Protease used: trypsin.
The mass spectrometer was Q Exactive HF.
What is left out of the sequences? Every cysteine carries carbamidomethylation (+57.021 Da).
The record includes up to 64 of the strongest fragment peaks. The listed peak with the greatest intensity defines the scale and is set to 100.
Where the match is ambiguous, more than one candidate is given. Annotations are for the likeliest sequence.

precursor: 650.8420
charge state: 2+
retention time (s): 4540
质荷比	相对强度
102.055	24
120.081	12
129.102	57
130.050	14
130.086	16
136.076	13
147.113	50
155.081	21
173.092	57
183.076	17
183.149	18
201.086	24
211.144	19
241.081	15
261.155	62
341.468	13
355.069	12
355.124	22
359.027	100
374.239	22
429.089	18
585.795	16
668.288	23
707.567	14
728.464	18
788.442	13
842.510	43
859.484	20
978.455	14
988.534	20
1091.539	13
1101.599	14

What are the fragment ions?
- y1 +K, 147.113
- y2 +N, 261.155
- y3 +L, 374.239
- y6 +LQL, 728.464
- y7 +N, 842.510
- b2 +EA, 201.086
- y1-H2O, 129.102
- y1-NH3, 130.086
- b2-H2O, 183.076
- b6-H2O, 668.288
- a1, 102.055
- a2, 173.092

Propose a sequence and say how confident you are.
EAEENLQLLNK
Posterior probability: 99%
Alternative assignments: none

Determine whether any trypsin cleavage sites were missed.
No missed cleavages.